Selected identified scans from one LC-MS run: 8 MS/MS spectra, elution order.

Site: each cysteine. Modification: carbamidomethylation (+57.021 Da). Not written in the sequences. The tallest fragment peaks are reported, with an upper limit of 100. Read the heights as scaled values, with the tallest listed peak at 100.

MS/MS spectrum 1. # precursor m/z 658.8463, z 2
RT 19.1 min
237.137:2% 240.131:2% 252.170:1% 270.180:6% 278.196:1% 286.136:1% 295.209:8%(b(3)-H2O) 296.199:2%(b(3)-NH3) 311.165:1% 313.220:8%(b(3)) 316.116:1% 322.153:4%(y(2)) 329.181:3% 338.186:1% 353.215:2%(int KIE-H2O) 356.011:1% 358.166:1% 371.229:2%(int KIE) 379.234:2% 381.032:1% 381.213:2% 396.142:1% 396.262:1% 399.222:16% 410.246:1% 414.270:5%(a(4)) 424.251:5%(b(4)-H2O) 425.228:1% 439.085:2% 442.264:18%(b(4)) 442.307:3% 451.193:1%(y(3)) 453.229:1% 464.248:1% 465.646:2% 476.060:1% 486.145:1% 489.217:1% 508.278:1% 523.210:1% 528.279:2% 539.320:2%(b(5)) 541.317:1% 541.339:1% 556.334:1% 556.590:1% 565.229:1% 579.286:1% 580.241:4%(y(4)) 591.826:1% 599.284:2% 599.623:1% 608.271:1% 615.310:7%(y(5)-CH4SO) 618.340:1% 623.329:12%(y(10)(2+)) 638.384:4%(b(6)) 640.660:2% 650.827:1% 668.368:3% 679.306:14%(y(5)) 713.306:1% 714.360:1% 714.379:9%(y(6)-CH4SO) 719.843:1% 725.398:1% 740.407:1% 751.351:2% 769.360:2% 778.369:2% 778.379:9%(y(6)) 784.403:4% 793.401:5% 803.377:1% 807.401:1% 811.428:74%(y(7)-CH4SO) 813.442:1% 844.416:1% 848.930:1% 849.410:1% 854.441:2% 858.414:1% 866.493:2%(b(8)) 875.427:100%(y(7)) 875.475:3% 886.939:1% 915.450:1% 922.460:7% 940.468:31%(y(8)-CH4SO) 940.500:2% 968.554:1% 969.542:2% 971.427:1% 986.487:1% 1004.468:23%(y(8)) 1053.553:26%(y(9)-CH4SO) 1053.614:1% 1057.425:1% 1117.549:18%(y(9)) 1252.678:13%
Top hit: AKIEPVVEEM(+15.99)R (0.99)
Modified residues: oxidation on M10; Precursor mass error: -1.9 ppm; Stretches of unproven order: M10-R11

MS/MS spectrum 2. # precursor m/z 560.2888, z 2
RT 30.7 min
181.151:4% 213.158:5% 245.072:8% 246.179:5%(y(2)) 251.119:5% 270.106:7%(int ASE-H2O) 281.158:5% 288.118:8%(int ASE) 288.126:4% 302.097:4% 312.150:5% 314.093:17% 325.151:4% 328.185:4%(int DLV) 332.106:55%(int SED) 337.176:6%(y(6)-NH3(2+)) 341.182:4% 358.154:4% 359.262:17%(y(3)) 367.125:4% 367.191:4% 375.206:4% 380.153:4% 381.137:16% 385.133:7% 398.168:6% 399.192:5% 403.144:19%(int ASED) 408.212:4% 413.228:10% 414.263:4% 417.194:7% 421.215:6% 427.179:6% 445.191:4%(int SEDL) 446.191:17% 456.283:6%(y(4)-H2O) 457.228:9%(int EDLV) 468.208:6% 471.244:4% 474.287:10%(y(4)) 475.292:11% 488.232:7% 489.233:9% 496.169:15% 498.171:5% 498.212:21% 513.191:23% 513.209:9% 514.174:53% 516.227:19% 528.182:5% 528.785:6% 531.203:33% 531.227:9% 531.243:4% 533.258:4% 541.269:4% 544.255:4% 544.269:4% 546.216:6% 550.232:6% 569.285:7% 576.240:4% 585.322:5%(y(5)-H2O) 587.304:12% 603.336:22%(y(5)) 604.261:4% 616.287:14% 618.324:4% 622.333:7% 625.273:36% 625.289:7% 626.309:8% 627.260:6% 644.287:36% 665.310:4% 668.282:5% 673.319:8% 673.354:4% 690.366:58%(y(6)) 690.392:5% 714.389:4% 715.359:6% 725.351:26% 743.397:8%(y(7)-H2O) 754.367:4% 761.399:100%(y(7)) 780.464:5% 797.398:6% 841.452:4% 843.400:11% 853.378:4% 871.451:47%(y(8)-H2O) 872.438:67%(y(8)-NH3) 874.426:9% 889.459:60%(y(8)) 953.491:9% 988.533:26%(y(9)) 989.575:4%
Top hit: MVQASEDLVK (0.99)
Modified residues: none; Precursor mass error: -1.0 ppm; Stretches of unproven order: V9-K10

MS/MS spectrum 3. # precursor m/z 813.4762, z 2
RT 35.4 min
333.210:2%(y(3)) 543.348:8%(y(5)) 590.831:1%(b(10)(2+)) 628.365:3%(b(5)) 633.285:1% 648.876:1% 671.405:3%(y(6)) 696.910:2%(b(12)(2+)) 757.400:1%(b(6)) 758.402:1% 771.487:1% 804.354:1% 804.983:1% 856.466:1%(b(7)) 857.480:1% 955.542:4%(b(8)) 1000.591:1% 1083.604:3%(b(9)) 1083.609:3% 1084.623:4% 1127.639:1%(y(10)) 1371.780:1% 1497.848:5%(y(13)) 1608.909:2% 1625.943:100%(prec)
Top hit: KKELEEVVQPIVSK (0.99)
Modified residues: none; Precursor mass error: -1.3 ppm; Stretches of unproven order: K2-L4, S13-K14

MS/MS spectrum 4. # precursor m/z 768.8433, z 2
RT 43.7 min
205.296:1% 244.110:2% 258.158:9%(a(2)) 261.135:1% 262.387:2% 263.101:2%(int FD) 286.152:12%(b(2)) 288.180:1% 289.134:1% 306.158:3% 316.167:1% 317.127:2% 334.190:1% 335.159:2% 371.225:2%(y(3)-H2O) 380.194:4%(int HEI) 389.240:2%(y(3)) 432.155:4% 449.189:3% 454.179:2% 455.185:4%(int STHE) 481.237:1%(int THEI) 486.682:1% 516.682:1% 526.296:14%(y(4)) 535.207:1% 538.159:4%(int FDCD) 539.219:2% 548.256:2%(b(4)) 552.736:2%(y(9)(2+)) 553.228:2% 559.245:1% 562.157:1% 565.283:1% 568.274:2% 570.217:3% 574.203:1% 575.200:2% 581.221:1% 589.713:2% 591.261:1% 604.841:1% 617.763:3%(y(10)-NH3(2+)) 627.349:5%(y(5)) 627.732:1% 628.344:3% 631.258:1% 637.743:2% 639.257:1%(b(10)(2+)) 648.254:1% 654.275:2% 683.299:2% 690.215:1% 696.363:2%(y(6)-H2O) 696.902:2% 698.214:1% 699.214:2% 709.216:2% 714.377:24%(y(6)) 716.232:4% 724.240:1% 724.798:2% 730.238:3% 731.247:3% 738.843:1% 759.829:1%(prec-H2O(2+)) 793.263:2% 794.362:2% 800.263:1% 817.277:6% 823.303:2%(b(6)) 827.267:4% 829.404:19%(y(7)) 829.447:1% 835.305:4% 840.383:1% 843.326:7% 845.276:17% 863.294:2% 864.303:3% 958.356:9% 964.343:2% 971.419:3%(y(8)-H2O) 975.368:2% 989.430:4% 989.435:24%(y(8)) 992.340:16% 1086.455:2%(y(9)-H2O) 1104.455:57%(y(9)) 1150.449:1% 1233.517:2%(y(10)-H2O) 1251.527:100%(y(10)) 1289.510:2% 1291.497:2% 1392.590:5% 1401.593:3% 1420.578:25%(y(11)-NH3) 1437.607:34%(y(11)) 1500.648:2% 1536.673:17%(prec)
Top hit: VWFDCDSTHEIK (0.99)
Modified residues: only the fixed ones; Precursor mass error: +0.4 ppm; Stretches of unproven order: I11-K12

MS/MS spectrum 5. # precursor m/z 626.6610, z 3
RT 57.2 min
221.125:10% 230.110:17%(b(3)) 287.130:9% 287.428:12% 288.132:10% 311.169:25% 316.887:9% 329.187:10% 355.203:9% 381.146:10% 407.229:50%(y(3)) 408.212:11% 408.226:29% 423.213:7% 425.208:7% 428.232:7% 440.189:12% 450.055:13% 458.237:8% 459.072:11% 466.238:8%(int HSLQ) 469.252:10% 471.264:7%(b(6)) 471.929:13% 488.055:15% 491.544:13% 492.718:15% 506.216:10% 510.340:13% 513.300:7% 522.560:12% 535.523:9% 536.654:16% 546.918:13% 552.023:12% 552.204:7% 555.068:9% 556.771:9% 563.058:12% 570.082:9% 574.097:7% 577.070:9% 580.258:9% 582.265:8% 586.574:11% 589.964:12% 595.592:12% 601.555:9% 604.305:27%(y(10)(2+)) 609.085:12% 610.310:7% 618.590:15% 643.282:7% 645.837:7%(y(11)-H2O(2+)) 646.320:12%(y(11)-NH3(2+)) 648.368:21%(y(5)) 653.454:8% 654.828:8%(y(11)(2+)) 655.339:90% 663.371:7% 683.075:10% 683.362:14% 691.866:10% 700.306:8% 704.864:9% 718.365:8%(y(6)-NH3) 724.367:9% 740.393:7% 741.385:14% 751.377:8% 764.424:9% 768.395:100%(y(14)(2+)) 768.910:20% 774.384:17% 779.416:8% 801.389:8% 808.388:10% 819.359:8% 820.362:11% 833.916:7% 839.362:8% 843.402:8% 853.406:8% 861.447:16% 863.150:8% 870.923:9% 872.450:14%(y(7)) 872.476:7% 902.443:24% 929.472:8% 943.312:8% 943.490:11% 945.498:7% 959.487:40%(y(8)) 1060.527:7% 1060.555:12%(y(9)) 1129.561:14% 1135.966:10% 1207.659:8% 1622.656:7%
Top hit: TGALGAVTFTSHSLQPYK (0.99)
Modified residues: none; Precursor mass error: -3.8 ppm; Stretches of unproven order: T1-A3, G5-A6, H12-S13, L14-Q15, P16-K18

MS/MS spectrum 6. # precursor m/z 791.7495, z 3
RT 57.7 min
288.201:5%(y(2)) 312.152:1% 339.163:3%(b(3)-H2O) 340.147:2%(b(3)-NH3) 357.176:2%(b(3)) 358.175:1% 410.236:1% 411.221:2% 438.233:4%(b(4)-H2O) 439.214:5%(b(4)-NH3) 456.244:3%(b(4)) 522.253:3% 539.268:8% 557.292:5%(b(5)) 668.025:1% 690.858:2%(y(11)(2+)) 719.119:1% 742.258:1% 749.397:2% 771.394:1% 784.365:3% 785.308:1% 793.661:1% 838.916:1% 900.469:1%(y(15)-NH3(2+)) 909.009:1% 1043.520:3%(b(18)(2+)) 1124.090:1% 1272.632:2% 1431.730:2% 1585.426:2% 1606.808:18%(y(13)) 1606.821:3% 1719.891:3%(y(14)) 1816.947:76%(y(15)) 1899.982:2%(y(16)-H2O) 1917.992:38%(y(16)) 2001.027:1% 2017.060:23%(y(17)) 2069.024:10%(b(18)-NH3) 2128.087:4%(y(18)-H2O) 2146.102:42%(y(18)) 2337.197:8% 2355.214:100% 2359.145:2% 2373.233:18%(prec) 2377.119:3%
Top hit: QVEVTPLPEHLTNCVRPDIR (0.90)
Modified residues: only the fixed ones; Precursor mass error: -0.2 ppm; Stretches of unproven order: Q1-V2, P8-E9, H10-D18, I19-R20

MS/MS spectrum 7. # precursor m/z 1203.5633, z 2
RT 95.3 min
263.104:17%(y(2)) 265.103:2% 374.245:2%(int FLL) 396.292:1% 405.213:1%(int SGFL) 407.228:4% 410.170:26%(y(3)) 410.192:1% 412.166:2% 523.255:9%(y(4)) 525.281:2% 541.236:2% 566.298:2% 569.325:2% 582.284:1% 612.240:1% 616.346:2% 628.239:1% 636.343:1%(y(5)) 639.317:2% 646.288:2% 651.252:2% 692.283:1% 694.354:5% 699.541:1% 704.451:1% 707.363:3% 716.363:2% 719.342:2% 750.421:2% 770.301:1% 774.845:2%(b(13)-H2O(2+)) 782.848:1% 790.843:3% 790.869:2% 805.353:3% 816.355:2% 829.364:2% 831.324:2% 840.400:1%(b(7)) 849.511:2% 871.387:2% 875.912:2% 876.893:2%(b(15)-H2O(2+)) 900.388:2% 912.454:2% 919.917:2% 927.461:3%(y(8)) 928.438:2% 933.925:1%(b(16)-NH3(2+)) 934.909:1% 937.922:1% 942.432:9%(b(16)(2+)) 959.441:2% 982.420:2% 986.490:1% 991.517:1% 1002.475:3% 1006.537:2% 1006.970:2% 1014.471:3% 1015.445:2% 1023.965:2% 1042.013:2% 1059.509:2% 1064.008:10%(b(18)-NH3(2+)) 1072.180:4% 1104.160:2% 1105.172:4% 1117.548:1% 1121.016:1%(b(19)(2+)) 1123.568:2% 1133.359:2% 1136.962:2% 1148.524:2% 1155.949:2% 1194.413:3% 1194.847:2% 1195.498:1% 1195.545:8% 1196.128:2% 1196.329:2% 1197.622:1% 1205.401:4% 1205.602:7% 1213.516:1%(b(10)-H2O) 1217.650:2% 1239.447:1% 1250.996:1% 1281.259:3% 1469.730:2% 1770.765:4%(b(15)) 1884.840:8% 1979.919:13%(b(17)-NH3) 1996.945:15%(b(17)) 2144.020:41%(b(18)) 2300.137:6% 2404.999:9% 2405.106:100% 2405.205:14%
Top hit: LVHDDIM(+15.99)NYNTFSGFLLFPM(+15.99) (0.90)
Modified residues: oxidation on M7 and oxidation on M20; Precursor mass error: +2.0 ppm; Stretches of unproven order: L1-M7, N8-F12, S13-F15

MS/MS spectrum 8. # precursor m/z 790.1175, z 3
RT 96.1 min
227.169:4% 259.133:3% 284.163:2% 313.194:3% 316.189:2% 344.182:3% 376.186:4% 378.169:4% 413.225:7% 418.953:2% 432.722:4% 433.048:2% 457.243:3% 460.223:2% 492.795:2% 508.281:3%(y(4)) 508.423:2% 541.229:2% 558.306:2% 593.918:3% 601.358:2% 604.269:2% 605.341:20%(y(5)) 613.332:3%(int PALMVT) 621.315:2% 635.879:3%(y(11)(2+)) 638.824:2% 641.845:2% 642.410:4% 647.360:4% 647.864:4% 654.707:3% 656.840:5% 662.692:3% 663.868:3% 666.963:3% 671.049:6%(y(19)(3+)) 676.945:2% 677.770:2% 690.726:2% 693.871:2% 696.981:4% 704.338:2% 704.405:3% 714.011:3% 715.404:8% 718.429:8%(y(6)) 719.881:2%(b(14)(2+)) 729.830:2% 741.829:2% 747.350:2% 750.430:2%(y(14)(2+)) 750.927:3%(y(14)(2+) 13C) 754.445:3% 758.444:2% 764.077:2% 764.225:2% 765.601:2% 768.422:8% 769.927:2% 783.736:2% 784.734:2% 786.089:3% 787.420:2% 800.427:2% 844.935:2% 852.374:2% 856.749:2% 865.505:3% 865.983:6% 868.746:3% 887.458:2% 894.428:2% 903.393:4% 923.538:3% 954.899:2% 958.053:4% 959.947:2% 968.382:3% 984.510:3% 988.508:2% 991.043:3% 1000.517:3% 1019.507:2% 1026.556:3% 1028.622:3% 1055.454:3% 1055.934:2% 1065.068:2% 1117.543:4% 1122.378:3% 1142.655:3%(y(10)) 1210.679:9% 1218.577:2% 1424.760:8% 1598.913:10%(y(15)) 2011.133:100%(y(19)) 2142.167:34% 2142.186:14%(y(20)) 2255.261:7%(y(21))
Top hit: LLMPALMVTAGKDPVLLPVFSR (0.99)
Modified residues: none; Precursor mass error: -4.9 ppm; Stretches of unproven order: P4-M7, T9-G11, D13-P14, V15-L16, V19-R22

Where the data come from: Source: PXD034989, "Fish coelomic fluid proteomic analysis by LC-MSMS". Proteolysis was carried out with trypsin. MS/MS acquired on timsTOF Pro.